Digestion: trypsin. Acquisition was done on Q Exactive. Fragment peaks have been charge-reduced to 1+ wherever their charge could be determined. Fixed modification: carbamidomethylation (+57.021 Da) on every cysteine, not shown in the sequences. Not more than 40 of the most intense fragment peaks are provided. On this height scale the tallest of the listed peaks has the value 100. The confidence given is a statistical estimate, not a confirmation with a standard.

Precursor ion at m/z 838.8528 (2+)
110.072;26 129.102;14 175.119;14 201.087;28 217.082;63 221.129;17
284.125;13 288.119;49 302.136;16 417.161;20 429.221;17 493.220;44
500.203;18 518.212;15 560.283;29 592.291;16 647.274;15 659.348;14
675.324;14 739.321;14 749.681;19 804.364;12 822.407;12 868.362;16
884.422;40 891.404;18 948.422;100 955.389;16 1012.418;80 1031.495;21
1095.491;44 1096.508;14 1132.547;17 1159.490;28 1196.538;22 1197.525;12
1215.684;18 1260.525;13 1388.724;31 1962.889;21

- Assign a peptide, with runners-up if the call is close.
  TDAETFGSEM[Oxidation]VGNM[Oxidation]R
Confidence in the match: 90%

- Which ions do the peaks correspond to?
  - y9-64, 948.422
- y9, 1012.418
- b2, 217.082
- b3, 288.119
- y4, 493.220
- y10-64, 1095.491
- y10, 1159.490
- internal AE, 201.087
- y11-64, 1196.538
- b4, 417.161
- y8-64, 891.404
- b5-18, 500.203
- y4-64, 429.221
- internal AET, 302.136
- y7, 868.362
- y5, 592.291
- y8, 955.389
- b5, 518.212
- b6-18, 647.274
- y6, 739.321
- y1, 175.119
- y6-64, 675.324
- internal AET-18, 284.125
- y11, 1260.525
- y7-64, 804.364

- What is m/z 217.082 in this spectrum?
  m/z 217.082 = b2; the first 2 residues (TD), charge 1+.